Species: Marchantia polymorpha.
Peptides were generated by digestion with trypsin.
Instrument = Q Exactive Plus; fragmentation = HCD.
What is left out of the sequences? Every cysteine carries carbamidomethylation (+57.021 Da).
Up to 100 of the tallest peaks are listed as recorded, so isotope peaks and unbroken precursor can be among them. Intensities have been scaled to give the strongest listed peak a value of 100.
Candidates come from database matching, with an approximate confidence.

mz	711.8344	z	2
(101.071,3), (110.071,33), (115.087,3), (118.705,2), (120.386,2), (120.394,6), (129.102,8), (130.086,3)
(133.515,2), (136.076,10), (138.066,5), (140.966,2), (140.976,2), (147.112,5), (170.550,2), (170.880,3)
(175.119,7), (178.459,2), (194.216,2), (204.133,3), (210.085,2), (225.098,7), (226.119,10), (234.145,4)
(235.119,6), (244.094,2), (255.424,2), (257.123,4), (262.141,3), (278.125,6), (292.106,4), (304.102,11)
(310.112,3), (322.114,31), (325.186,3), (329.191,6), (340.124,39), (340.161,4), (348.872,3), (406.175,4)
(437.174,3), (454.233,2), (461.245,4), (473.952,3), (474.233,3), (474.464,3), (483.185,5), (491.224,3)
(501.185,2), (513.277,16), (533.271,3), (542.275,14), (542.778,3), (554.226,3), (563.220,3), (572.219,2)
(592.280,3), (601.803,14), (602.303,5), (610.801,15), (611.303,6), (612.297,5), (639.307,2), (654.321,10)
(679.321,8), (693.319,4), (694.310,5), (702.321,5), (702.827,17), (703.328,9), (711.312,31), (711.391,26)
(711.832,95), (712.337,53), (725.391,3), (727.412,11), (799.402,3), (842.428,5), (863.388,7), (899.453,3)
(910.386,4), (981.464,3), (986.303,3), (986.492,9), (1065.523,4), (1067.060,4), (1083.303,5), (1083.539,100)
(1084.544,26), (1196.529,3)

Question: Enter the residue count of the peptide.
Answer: The peptide is 14 residues long.

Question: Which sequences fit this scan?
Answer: DSHPSGDTLPSPGR
Probability correct: 99%

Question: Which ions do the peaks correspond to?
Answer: immonium H = 110.071, y1 = 175.119, SH internal = 225.098, HP internal = 235.119, b3-H2O = 322.114, y3 = 329.191, b3 = 340.124, b4 = 437.174, y5 = 513.277, y11-H2O^2+ = 533.271, y11^2+ = 542.275, y11^2+ isotope = 542.778, b6-H2O = 563.220, y12-H2O^2+ = 601.803, y12-H2O^2+ isotope = 602.303, y12^2+ = 610.801, y12^2+ isotope = 611.303, y13^2+ = 654.321, parent-H2O^2+ = 702.827, parent-H2O^2+ isotope = 703.328, parent^2+ = 711.832, parent^2+ isotope = 712.337, y7 = 727.412, y8 = 842.428, y9 = 899.453, b9 = 910.386, y10 = 986.492, y11-H2O = 1065.523, y11 = 1083.539, y11 isotope = 1084.544

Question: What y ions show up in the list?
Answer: y1, y3, y5, y7, y8, y9, y10, y11, y12 and y13.

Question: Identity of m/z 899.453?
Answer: Assignment for m/z 899.453: y9, i.e. the last 9 residues (GDTLPSPGR), charge 1+.

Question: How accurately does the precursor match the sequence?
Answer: The error is +0.5 ppm relative to the theoretical m/z of 711.8340.

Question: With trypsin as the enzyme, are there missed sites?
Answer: Zero.